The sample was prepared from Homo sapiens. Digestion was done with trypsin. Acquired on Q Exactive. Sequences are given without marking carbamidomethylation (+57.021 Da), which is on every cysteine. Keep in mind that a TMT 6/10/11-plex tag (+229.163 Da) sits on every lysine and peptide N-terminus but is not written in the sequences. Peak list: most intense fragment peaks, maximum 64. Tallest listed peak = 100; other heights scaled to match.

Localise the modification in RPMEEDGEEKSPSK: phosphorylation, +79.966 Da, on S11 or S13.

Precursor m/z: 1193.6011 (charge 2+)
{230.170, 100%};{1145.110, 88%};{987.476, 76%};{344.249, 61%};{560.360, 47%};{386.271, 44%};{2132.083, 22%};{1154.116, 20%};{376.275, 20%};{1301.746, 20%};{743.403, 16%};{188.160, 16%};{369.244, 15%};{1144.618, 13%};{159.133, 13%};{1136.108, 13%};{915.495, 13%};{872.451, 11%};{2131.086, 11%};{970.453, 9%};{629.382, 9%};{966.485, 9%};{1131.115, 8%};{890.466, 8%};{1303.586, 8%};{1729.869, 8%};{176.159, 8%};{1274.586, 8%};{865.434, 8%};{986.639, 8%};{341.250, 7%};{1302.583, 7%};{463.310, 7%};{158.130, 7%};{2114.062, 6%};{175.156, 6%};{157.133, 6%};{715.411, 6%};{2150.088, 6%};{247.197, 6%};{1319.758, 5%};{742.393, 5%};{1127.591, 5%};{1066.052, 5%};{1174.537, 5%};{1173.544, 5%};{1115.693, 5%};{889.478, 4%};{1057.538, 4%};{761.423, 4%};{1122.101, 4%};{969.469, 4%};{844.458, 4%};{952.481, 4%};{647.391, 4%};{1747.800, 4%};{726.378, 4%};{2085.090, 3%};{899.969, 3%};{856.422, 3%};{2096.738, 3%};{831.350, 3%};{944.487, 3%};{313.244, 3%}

S11 fits y2 at 463.310 and y3 at 560.360; the alternative, S13, fails to. The modification lies on S11, hence RPMEEDGEEKS(ph)PSK.

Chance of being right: 0.99
Annotation:
230.170 tag ion
376.275 y1
386.271 b1
463.310 y2
560.360 y3
629.382 y4-98
715.411 a4
726.378 b4-17
743.403 b4
844.458 a5
872.451 b5
969.469 b6-18
970.453 b6-17
986.639 y5-98
987.476 b6
1144.618 p-98^2
1173.544 b8
1174.537 b8 isotope
1274.586 a9
1301.746 y8-98
1302.583 b9
1303.586 b9 isotope